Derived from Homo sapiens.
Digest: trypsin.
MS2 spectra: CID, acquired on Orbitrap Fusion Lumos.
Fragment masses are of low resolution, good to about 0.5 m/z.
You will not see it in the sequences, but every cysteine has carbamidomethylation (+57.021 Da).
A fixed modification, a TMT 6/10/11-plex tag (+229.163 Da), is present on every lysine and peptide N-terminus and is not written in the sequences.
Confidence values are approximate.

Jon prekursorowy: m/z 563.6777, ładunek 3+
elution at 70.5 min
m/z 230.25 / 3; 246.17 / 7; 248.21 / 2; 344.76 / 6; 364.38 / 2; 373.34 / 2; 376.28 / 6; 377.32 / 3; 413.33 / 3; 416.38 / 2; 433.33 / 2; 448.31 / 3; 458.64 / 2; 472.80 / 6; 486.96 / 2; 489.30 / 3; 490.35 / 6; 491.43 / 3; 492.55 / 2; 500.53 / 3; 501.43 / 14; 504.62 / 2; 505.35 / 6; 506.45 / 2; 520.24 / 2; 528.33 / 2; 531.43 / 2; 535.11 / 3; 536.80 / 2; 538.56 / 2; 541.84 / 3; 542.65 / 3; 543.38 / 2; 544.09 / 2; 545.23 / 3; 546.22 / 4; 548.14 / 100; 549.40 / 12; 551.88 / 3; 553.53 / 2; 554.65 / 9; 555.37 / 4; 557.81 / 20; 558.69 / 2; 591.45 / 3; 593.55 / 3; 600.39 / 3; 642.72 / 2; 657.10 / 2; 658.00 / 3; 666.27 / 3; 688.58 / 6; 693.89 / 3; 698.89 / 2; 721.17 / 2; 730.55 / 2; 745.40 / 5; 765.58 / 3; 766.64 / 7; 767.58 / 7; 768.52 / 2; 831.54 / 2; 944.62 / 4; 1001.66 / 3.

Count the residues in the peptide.
Its length is 12 residues.

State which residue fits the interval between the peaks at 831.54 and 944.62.
The match is leucine or isoleucine (L/I): gap 113.08, residue mass 113.08.

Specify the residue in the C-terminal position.
Lysine (K).

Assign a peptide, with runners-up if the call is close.
RFVAGALGPTNK
Confidence: 0.99

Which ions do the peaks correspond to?
y1 376.28
b6++ 416.38
b7++ 472.80
y2 490.35
y2 13C 491.43
b8++ 501.43
a2 505.35
b9++ 549.40
prec-H2O+++ 557.81
b10++ 600.39
y5 745.40
b6 831.54
b7 944.62
b8 1001.66

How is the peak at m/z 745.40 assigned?
The m/z 745.40 peak is y5, meaning the last 5 residues (GPTNK), charge 1+.

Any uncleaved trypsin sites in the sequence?
1, on the C-terminal side of R1.